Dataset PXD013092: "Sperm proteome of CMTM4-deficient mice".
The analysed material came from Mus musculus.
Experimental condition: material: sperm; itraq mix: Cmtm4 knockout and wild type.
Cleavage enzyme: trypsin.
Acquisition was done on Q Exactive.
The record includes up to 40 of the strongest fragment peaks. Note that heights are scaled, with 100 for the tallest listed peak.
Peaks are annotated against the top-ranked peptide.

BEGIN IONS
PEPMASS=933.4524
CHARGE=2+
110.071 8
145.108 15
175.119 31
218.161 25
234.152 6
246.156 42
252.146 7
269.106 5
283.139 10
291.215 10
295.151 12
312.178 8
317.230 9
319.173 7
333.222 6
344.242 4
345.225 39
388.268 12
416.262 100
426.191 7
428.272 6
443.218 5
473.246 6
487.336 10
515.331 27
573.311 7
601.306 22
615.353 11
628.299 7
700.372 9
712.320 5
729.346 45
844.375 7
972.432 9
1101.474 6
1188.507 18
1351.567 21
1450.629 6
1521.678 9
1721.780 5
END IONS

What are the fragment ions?
175.119 y1 +R, 312.178 y2 +H, 443.218 y3 +M, 628.299 y5 +GQ, 729.346 y6 +T, 844.375 y7 +D, 972.432 y8 +Q, 1101.474 y9 +E, 1188.507 y10 +S, 1351.567 y11 +Y, 1450.629 y12 +V, 1521.678 y13 +A, 246.156 b1 +[iTRAQ4plex]-T, 345.225 b2 +V, 416.262 b3 +A, 515.331 b4 +V, 295.151 y2-NH3, 426.191 y3-NH3, 712.320 y6-NH3, 218.161 a1, 317.230 a2, 388.268 a3, 487.336 a4, 269.106 internal MH, 110.071 immonium H, 145.108 tag ion

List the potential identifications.
[iTRAQ4plex]-TVAVYSEQDTGQMHR (confident)

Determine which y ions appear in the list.
y1, y2, y3, y5, y6, y7, y8, y9, y10, y11, y12 and y13.